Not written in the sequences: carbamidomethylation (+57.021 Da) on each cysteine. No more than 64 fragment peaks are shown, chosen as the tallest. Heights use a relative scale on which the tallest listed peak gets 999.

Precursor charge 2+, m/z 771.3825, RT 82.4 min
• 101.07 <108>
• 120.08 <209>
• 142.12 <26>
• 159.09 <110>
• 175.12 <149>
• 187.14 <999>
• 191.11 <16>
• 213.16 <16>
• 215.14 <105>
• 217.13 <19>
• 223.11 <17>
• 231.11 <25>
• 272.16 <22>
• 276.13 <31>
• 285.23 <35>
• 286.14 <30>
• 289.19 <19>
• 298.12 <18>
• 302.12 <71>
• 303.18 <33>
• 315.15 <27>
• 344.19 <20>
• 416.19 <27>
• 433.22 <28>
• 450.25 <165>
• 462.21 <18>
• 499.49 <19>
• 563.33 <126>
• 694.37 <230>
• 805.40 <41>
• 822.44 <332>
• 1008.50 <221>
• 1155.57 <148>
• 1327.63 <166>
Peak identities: imm Q 101.07, imm F 120.08, imm W 159.09, y1+ 175.12, a2+ 187.14, b2+ 215.14, b3+ 272.16, FQ internal 276.13, IGD internal 286.14, y2+ 303.18, WQ internal 315.15, y3-NH3+ 433.22, y3+ 450.25, FWQ internal 462.21, y4+ 563.33, y5+ 694.37, y6-NH3+ 805.40, y6+ 822.44, y7+ 1008.50, y8+ 1155.57, y10+ 1327.63
Peptide matches:
1) TIGDFWQMIFQR (confidence 99%)
Modifications: none; Molecular formula: C72H104N18O18S; Error: +0.5 ppm; Observed mass: 1540.750 Da; Residues whose order the peaks leave open: T1-I2

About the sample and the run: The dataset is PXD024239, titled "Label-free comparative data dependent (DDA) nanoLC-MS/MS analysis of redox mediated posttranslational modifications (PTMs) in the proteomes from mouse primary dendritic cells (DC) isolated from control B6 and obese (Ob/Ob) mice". The origin of the sample is Mus musculus. Enzyme used for proteolysis: trypsin. Acquisition instrument: Q Exactive HF.